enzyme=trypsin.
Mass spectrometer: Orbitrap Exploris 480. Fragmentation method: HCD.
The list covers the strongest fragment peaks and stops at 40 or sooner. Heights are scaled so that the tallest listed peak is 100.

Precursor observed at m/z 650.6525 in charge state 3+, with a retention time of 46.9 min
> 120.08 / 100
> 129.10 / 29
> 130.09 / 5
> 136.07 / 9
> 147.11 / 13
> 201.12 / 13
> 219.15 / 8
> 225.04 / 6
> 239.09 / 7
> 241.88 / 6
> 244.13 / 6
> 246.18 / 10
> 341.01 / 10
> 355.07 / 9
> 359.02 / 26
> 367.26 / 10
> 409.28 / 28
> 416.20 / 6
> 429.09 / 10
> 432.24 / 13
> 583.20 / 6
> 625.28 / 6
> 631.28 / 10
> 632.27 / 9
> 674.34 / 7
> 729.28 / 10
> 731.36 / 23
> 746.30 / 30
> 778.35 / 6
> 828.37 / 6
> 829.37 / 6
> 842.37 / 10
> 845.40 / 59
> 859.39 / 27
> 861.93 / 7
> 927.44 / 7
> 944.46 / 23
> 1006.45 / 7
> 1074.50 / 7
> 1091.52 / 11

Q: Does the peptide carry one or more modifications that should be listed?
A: Yes (carbamidomethylation on C4).

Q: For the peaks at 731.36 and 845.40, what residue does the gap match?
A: The gap comes to 114.04. The residue that fits is asparagine (N), residue mass 114.04.

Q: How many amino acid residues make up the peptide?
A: 17 amino acid residues.

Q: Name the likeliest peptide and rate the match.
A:
1. DLKC(cam)DNIFVNGNQGEVK, probability 99%

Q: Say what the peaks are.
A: y1 = 147.11; y2 = 246.18; y4 = 432.24; y6 = 674.34; y7 = 731.36; y8 = 845.40; y9 = 944.46; y10 = 1091.52; b5 = 632.27; b6 = 746.30; b7 = 859.39; b8 = 1006.45; y1-H2O = 129.10; y1-NH3 = 130.09; y8-NH3 = 828.37; y9-NH3 = 927.44; y10-NH3 = 1074.50; b6-NH3 = 729.28; b7-NH3 = 842.37; a2 = 201.12; imm. F = 120.08